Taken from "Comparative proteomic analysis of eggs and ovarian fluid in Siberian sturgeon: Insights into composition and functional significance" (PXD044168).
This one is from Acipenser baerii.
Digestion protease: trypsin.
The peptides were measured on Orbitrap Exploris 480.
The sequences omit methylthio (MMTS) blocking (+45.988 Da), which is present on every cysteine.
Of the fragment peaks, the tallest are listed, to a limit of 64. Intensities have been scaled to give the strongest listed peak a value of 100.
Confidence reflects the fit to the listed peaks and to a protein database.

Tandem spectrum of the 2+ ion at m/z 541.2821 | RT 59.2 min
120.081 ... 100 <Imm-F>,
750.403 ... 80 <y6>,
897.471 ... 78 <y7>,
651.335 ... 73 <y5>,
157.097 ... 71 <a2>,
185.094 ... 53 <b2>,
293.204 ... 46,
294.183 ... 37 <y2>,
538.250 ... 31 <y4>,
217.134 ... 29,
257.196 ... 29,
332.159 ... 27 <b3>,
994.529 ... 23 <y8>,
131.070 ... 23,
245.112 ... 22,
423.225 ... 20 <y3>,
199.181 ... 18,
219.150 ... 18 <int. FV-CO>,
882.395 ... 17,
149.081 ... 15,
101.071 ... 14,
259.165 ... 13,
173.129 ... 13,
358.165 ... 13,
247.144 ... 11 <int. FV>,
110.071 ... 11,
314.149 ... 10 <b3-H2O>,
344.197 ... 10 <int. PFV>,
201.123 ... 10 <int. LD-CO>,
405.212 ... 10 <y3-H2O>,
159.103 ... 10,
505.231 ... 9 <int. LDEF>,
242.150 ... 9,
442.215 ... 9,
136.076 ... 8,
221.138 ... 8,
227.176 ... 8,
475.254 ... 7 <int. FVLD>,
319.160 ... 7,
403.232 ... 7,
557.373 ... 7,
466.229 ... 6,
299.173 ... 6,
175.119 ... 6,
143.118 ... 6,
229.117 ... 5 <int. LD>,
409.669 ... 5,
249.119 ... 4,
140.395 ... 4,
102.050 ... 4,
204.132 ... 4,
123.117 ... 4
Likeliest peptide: SPFVLDEFK (prob. 0.99)
Modifications: none | Formula: C52H76N10O15 | Share of listed intensity explained: 64% | Termini: one end was not made by the enzyme | Residues whose order the peaks leave open: F8-K9